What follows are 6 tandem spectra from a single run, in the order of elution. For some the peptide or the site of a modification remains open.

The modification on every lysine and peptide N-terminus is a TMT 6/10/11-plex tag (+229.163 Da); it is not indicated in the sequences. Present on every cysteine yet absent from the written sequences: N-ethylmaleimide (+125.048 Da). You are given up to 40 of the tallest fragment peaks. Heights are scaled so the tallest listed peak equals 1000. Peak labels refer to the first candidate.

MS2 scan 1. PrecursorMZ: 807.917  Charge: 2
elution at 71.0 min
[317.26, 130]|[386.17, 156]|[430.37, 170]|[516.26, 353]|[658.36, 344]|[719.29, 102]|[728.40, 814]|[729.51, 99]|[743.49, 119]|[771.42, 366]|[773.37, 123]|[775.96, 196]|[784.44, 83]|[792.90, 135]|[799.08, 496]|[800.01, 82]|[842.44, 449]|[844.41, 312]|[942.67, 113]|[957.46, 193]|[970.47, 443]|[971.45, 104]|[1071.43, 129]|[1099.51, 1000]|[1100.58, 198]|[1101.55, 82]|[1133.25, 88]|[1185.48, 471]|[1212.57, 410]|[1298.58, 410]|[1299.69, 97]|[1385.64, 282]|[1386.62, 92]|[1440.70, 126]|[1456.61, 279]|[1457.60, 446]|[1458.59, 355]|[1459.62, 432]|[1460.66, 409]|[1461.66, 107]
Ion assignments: [(516.26, "y3 +ICR"), (773.37, "y5 +QE"), (844.41, "y6 +A"), (957.46, "y7 +L"), (1185.48, "y8 +C"), (1298.58, "y9 +L"), (317.26, "b1 +S"), (430.37, "b2 +L"), (658.36, "b3 +C"), (771.42, "b4 +L"), (842.44, "b5 +A"), (970.47, "b6 +Q"), (1099.51, "b7 +E"), (1212.57, "b8 +I"), (1440.70, "b9 +C"), (386.17, "y2-NH3"), (743.49, "a4"), (799.08, "p-H2O++"), (971.45, "b6 13C"), (1100.58, "b7 13C"), (1299.69, "y9 13C")]
Peptide call: SLCLAQEICR, 99%
Elemental formula: C66[13C]4H116N17[15N]O21S2
Share of listed intensity explained: 60%
Cleavages seen: 9 of 9
From protein: Malonate--CoA ligase ACSF3, mitochondrial (Acsf3, Q3URE1)

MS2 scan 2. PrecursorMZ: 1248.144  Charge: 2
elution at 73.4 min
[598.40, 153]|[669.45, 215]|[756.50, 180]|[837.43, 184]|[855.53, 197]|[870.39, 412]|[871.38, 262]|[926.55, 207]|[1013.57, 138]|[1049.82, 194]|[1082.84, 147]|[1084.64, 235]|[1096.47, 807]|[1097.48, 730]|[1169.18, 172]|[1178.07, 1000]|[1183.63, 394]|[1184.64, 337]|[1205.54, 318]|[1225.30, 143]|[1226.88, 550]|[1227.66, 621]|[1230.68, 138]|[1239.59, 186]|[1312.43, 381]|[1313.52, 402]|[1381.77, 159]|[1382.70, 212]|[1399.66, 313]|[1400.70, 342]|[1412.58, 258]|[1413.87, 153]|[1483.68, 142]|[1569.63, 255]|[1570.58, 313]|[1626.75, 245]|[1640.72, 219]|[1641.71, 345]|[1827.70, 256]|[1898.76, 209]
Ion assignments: [(870.39, "y6"), (1096.47, "y8 +PE"), (1225.30, "y9 +E"), (1312.43, "y10 +S"), (1569.63, "y13 +SAV"), (1640.72, "y14 +A"), (598.40, "b4"), (669.45, "b5 +A"), (756.50, "b6 +S"), (855.53, "b7 +V"), (926.55, "b8 +A"), (1013.57, "b9 +S"), (1084.64, "b10 +A"), (1183.63, "b11 +V"), (1399.66, "b13 +SE"), (837.43, "b7-H2O"), (1381.77, "b13-H2O"), (871.38, "y6 13C"), (1184.64, "b11 13C"), (1400.70, "b13 13C")]
Peptide call: SPALASVASAVSEPEPQCELR, 99%
Elemental formula: C104[13C]4H176N27[15N]O37S
Share of listed intensity explained: 46%
Cleavages seen: 11 of 20
From protein: Family with sequence similarity 8, member A1 (Fam8a1, Q3URQ4)

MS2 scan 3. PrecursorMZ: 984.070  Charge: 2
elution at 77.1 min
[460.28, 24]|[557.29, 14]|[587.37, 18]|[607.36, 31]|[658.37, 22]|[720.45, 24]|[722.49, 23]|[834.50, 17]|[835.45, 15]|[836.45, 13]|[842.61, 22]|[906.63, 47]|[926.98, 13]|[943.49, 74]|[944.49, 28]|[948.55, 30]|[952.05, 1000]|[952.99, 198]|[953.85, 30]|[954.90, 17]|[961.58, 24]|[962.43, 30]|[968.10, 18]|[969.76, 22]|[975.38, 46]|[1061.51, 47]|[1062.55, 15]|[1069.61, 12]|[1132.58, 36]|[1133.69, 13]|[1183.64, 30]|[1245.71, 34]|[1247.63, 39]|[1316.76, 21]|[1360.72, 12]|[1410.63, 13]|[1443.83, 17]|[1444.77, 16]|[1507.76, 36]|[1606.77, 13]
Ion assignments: [(722.49, "y4"), (906.63, "y6 +AL"), (1247.63, "y9 +NNI"), (1507.76, "y11 +FI"), (460.28, "b2 +MV"), (607.36, "b3 +F"), (720.45, "b4 +I"), (834.50, "b5 +N"), (948.55, "b6 +N"), (1061.51, "b7 +I"), (1132.58, "b8 +A"), (1245.71, "b9 +L"), (1316.76, "b10 +A"), (1062.55, "b7 13C")]
Peptide call: MVFINNIALAQM(+15.99)K, 99%
Elemental formula: C83[13C]8H153N19[15N]2O22S2
Share of listed intensity explained: 20%
Cleavages seen: 9 of 12
From protein: Leucine-rich PPR motif-containing protein, mitochondrial (Lrpprc, Q6PB66)

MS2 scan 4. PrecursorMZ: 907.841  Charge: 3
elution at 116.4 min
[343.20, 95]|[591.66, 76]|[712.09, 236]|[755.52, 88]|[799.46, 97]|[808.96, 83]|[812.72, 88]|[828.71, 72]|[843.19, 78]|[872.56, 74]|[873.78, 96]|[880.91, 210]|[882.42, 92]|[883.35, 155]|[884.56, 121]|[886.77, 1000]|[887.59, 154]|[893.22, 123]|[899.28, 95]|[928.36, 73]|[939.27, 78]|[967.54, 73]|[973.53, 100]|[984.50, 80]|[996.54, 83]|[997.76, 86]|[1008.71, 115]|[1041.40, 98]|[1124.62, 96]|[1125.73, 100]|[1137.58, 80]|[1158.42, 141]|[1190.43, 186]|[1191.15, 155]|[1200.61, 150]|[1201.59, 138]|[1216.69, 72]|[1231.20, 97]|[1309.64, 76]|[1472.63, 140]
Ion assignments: [(872.56, "y7"), (973.53, "y8 +T"), (1200.61, "y11 +GGL"), (799.46, "y15++"), (984.50, "y18++ +QLQ"), (1190.43, "y22++"), (343.20, "b1 +L"), (755.52, "b5"), (883.35, "b6 +Q"), (996.54, "b7 +L"), (1124.62, "b8 +Q"), (1309.64, "b10 +GQ"), (712.09, "b11++ +L"), (1041.40, "y19++ or b18-H2O++"), (1201.59, "y11 13C")]
Peptide call: LPSLDQLQGQLVGGLTHLM(+15.99)AQTR, 90%
Elemental formula: C115[13C]4H202N33[15N]O36S
Share of listed intensity explained: 33%
Cleavages seen: 10 of 22
From protein: Large ribosomal subunit protein uL10m (Mrpl10, Q3TBW2)

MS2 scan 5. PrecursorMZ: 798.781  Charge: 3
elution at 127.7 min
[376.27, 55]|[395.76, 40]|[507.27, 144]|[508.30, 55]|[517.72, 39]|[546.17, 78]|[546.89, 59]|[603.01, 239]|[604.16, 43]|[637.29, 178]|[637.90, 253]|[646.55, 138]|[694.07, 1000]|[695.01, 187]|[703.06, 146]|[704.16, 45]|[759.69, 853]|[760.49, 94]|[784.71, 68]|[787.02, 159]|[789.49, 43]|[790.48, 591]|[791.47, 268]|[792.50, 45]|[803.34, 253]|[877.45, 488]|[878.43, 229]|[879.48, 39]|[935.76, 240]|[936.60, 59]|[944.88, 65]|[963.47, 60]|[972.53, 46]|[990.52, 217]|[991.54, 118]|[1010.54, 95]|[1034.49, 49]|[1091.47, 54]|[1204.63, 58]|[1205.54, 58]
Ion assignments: [(376.27, "y1 +K"), (507.27, "y2 +M"), (790.48, "y5 +PSV"), (395.76, "y5++"), (877.45, "y6 +S"), (990.52, "y7 +L"), (963.47, "b6"), (1034.49, "b7 +A"), (1091.47, "b8 +G"), (1204.63, "b9 +L"), (603.01, "b9++"), (646.55, "b10++ +S"), (703.06, "b11++ +L"), (759.69, "b12++ +L"), (803.34, "b13++ +S"), (972.53, "y7-H2O"), (637.29, "b10-H2O++"), (694.07, "b11-H2O++"), (935.76, "b16-H2O++"), (508.30, "y2 13C"), (791.47, "y5 13C"), (878.43, "y6 13C"), (991.54, "y7 13C")]
Peptide call: FCGSTIAGLSLLSPSVMK, 99%
Elemental formula: C102[13C]8H182N22[15N]2O30S2
Share of listed intensity explained: 79%
Cleavages seen: 10 of 17
From protein: Alpha-ketoglutarate-dependent dioxygenase alkB homolog 7, mitochondrial (Alkbh7, Q9D6Z0)

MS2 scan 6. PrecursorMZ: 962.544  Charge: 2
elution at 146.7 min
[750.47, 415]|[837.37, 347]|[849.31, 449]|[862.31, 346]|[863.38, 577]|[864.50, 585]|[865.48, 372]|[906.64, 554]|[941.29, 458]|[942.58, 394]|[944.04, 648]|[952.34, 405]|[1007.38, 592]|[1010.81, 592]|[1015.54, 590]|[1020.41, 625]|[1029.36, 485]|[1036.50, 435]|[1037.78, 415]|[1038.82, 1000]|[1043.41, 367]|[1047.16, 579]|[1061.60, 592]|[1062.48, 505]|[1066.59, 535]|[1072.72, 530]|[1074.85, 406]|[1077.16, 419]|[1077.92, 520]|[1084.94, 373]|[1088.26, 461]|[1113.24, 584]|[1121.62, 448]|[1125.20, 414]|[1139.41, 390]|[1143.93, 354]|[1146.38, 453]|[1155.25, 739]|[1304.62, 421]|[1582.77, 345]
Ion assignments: [(1061.60, "y7"), (750.47, "b4"), (863.38, "b5 +L"), (1062.48, "y7 13C")]
Peptide call: LFMELVTCGLSK, 60%

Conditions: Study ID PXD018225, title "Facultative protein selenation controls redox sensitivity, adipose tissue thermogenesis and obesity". The biological source of the sample is Mus musculus. The protein sample was treated with trypsin for digestion. These are CID spectra acquired on LTQ Orbitrap Velos. Low-resolution MS/MS; allow 0.5 m/z on fragment masses.